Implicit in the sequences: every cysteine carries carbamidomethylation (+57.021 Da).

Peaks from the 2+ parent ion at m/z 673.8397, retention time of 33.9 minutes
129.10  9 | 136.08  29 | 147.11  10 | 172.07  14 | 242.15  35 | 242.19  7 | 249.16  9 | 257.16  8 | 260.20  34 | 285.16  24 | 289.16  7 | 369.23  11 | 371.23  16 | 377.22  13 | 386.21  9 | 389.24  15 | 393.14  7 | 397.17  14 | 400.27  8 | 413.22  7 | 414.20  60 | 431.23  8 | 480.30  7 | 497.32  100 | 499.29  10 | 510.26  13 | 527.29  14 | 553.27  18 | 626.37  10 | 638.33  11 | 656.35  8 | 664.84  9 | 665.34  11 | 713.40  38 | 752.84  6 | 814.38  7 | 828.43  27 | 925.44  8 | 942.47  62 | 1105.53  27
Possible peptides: {"AGLYNDSEPPRK": "very high, 99%"}
Calculated monoisotopic mass: 1345.6626 Da | Source protein: SAGA-associated factor 29 (SGF29, Q96ES7) | Location: 101-112 | Taxon: Homo sapiens | Precursor neutral mass: 1345.665 Da
Peak assignments:
129.10  9 y(1)-H2O | 136.08  29 imm(Y) | 147.11  10 y(1) | 172.07  14 n/a | 242.15  35 b(3) | 242.19  7 n/a | 249.16  9 n/a | 257.16  8 n/a | 260.20  34 n/a | 285.16  24 n/a | 289.16  7 n/a | 369.23  11 n/a | 371.23  16 n/a | 377.22  13 n/a | 386.21  9 n/a | 389.24  15 n/a | 393.14  7 internal-YND | 397.17  14 n/a | 400.27  8 y(3) | 413.22  7 n/a | 414.20  60 n/a | 431.23  8 n/a | 480.30  7 y(4)-NH3 | 497.32  100 y(4) | 499.29  10 n/a | 510.26  13 n/a | 527.29  14 n/a | 553.27  18 y(9)^2+ | 626.37  10 y(5) | 638.33  11 y(11)^2+ | 656.35  8 n/a | 664.84  9 precursor-H2O^2+ | 665.34  11 precursor-NH3^2+ | 713.40  38 y(6) | 752.84  6 n/a | 814.38  7 n/a | 828.43  27 y(7) | 925.44  8 y(8)-NH3 | 942.47  62 y(8) | 1105.53  27 y(9)

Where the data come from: In terms of species, the sample is from Homo sapiens. The technique used to fragment the peptides was HCD.